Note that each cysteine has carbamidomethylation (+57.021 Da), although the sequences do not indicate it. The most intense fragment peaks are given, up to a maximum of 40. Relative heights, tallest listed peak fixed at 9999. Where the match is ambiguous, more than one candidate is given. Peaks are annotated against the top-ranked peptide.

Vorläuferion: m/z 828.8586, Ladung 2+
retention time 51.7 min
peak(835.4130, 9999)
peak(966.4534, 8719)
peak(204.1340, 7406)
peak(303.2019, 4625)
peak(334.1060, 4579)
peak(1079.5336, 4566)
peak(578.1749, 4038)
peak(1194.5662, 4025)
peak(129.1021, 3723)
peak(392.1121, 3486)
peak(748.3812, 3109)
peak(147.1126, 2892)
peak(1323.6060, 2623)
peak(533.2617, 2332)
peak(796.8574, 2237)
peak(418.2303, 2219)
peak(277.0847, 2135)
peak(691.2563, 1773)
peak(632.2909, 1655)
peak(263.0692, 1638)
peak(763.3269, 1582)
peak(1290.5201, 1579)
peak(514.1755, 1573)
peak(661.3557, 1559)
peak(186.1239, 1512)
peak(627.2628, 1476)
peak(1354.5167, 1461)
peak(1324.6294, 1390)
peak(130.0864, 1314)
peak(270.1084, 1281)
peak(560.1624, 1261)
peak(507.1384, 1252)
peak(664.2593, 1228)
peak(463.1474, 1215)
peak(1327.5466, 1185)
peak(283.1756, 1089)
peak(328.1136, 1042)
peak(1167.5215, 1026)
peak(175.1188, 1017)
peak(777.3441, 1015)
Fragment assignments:
  147.1126 y1
  204.1340 y2
  303.2019 y3
  418.2303 y4
  661.3557 y6
  748.3812 y7
  835.4130 y8
  966.4534 y9
  1079.5336 y10
  1194.5662 y11
  1323.6060 y12
  334.1060 b3
  463.1474 b4
  578.1749 b5
  691.2563 b6
  1354.5167 b12
  129.1021 y1-H2O
  130.0864 y1-NH3
  186.1239 y2-H2O
  270.1084 b3-CH4SO
  514.1755 b5-CH4SO
  560.1624 b5-H2O
  627.2628 b6-CH4SO
  1290.5201 b12-CH4SO
  796.8574 prec-CH4SO^2
  263.0692 DM(+15.99) internal
  277.0847 M(+15.99)E internal
  392.1121 DM(+15.99)E internal
  507.1384 DM(+15.99)ED internal
Candidates:
- ADM(+15.99)EDLMSSKDDVGK | 99%
Mods: oxidation on M3; Formula: C65H109N17O29S2; Mass error: +0.5 ppm; Bond coverage: 11 of 14; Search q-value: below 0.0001; Taxon: Mus musculus; Precursor neutral mass: 1655.703 Da

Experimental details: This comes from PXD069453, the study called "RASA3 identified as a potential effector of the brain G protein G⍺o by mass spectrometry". The sample comes from Mus musculus. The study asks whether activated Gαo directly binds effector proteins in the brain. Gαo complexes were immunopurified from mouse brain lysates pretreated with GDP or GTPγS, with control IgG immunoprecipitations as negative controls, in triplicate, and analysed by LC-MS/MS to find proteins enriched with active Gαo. The sample: material: whole brain lysate immunoprecipitate; treatment: anti-Gαo IP, GDP; dose: 100 µM nucleotide; extract: gel plug in-gel tryptic digest. Cleavage enzyme: trypsin. Source instrument: Q Exactive Plus.